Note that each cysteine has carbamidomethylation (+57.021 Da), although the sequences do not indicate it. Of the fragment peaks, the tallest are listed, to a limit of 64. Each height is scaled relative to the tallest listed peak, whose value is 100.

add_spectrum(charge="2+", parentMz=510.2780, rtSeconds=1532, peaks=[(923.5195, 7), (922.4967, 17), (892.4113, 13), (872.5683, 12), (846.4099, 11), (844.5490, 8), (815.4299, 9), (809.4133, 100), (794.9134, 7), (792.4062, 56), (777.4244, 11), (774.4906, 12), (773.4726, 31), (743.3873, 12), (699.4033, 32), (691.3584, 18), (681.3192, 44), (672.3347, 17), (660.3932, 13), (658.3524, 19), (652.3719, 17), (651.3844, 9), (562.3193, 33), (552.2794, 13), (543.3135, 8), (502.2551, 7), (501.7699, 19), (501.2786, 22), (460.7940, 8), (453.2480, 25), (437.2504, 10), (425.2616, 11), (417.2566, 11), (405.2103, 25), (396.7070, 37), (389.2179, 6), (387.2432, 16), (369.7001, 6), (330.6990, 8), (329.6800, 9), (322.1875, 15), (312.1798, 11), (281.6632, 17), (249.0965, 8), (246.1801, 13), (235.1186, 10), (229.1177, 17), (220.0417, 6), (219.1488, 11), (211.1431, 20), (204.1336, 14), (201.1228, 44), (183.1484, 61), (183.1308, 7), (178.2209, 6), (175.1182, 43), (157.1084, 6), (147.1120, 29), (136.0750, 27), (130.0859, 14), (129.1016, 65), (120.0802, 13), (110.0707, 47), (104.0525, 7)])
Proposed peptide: PIKEDVYR
P(correct): 0.99
PTMs: none | Molecular formula: C46H74N12O14 | Mass error: -3.2 ppm | Explained intensity: 32% | Bond coverage: 6 of 7 | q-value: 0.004 | Protein match: Palmitoyl-protein thioesterase 1 (PPT1, P50897) | Neutral mass: 1018.541 Da | Peptide ends: one end was not made by the enzyme
Peak identities: Imm-Y = 136.0750, y1-H2O = 157.1084, y1 = 175.1182, a2 = 183.1484, b2 = 211.1431, y6 2+ = 405.2103, y3 = 437.2504, precursor-H2O 2+ = 501.2786, precursor-NH3 2+ = 501.7699, y4 = 552.2794, y5 = 681.3192, y6 = 809.4133, y7 = 922.4967

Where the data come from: Sample: Homo sapiens. Sample details: material: retinal pigment epithelium, organelle-enriched fraction; clinical group: early AMD (Minnesota Grading System stage 2). Digested with trypsin. Instrument used: Orbitrap Fusion Lumos.